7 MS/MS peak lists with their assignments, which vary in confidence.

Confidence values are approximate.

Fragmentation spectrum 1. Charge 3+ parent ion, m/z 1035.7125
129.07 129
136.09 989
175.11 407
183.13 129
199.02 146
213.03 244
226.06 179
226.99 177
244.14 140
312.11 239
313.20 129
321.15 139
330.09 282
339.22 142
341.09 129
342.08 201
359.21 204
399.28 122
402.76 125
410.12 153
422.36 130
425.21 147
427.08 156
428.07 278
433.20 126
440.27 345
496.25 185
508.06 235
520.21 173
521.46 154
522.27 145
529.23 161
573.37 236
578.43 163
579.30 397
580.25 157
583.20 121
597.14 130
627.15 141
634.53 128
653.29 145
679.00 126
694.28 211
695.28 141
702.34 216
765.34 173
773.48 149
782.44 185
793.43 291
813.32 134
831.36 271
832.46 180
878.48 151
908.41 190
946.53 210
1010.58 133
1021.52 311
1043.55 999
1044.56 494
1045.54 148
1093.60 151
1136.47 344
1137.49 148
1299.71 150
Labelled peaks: no assignments
ID: none found

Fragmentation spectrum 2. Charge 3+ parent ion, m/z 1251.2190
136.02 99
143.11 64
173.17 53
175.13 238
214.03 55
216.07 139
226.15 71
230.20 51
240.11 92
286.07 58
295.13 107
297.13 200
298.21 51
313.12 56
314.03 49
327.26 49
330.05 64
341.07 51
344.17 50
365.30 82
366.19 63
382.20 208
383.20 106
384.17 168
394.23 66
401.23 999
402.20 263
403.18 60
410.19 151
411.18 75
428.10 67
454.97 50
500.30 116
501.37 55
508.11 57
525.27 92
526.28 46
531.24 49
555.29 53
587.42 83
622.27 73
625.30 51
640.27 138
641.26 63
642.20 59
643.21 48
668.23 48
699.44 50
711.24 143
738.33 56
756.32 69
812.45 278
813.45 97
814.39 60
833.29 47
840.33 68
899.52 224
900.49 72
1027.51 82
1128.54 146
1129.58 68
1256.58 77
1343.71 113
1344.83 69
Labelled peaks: no assignments
ID: unknown

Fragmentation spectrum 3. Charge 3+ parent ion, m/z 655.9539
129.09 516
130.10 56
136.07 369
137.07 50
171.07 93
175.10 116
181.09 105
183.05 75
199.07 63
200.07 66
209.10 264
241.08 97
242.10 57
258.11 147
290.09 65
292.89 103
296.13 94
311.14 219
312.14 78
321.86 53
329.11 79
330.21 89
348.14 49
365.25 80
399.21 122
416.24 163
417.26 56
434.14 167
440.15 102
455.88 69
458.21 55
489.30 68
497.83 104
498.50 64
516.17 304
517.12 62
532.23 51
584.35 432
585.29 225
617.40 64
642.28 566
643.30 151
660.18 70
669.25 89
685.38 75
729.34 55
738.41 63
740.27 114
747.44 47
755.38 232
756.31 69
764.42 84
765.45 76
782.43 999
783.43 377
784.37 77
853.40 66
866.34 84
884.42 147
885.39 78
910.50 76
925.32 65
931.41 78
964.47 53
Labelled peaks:
175.10: y1 +R
416.24: y4 +PGS
584.35: y6 +PA
292.89: y6²⁺
685.38: y7 +T
782.43: y8 +P
910.50: y9 +K
455.88: y9²⁺
669.25: y13²⁺
209.10: b2 +HA
296.13: b3 +S
740.27: b13²⁺
399.21: y4-NH3
764.42: y8-H2O
183.05: b4-H3PO4²⁺
532.23: b5-H3PO4
925.32: b8-H2O
181.09: a2
417.26: y4 isotope
783.43: y8 isotope
ID: HASS[Phospho]S[Phospho]PESLKPTPAPGSR (80%); alternatively HAS[Phospho]SS[Phospho]PESLKPTPAPGSR (10%)

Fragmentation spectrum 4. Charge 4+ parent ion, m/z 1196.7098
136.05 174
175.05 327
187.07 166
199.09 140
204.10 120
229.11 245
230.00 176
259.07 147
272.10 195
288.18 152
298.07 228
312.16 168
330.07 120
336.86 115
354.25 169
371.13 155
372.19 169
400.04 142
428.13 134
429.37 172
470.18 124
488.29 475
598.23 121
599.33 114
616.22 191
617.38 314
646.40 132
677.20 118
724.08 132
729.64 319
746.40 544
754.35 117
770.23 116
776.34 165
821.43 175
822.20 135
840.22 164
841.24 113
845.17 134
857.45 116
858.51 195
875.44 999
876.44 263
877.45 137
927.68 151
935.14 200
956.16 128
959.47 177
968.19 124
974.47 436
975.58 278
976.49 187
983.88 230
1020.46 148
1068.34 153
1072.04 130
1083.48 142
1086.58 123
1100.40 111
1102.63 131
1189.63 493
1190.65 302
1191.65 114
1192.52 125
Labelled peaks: no assignments
ID: unknown

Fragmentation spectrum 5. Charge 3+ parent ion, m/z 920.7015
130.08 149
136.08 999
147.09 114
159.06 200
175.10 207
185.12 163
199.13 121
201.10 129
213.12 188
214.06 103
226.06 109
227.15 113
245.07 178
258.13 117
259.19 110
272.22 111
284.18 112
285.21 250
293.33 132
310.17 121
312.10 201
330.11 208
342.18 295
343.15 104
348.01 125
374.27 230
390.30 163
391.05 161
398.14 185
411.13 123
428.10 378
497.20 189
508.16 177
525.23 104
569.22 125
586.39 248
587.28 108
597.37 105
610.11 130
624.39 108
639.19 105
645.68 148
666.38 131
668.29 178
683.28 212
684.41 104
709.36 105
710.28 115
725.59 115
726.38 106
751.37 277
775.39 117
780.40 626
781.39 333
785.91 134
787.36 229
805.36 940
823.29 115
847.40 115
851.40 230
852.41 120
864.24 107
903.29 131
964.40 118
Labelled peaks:
175.10: y1 +R
374.27: y3 +AQ
245.07: y4²⁺ +D
586.39: y5 +P
683.28: y6 +P
342.18: y6²⁺
780.40: y7 +P
851.40: y8 +A
964.40: y9 +L
398.14: b7-H3PO4²⁺
525.23: b9-H3PO4²⁺
569.22: y5-NH3 or a5
136.08: immonium Y
159.06: immonium W
587.28: y5 isotope
684.41: y6 isotope
781.39: y7 isotope
852.41: y8 isotope
ID: WESHGES[Phospho]SS[Phospho]ELDEYLAPPPDAQR (40%); alternatively WESHGES[Phospho]S[Phospho]SELDEYLAPPPDAQR (25%); alternatively WESHGESS[Phospho]S[Phospho]ELDEYLAPPPDAQR (20%); alternatively other (15%)

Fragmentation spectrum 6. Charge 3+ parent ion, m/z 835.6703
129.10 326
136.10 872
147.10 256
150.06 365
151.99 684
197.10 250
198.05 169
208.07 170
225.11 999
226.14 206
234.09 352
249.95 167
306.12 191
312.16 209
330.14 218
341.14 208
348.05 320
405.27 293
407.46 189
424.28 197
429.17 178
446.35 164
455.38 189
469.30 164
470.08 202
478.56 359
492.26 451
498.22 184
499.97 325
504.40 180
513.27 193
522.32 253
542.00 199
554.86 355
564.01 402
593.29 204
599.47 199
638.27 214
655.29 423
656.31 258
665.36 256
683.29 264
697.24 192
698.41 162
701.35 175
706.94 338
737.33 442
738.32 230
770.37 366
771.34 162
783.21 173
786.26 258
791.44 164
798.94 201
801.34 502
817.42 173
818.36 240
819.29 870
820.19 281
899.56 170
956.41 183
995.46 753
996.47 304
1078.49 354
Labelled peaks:
147.10: y1 +K
234.09: y2 +S
348.05: y3 +N
405.27: y4 +G
492.26: y5 +S
655.29: y6 +Y
770.37: y7 +D
995.46: y9 +PQ
225.11: b2 +HS
429.17: b4 +GF
956.41: b9
129.10: y1-H2O
638.27: y6-NH3
801.34: b8-H2O
513.27: b10-H3PO4²⁺
564.01: b11-H3PO4²⁺
599.47: b12-H3PO4²⁺
706.94: b14-H3PO4²⁺
197.10: a2
498.22: b5-H2O or y9²⁺
819.29: b8 or b16-H3PO4²⁺
136.10: immonium Y
771.34: y7 isotope
996.47: y9 isotope
ID: HSGFSTSDHS[Phospho]TANTPQDYSGNSK (40%); alternatively HSGFSTSDHSTANT[Phospho]PQDYSGNSK (30%); alternatively HSGFSTSDHST[Phospho]ANTPQDYSGNSK (20%)

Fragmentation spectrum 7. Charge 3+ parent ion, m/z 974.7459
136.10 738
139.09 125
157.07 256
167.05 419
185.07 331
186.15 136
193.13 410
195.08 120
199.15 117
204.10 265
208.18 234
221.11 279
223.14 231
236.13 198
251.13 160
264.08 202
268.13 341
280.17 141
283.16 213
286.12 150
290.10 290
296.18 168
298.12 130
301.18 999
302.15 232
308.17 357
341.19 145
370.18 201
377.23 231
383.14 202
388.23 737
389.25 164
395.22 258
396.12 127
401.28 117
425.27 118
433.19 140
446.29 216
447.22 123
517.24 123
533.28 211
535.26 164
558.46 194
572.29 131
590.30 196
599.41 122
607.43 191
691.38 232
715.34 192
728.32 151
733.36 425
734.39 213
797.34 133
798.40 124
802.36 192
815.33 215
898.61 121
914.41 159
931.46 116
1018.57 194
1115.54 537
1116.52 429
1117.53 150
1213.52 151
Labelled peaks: no assignments
ID: unidentified

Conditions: Source species: Mus musculus. Analysis was carried out on Orbitrap Fusion Lumos. Low-resolution MS/MS; allow 0.5 m/z on fragment masses.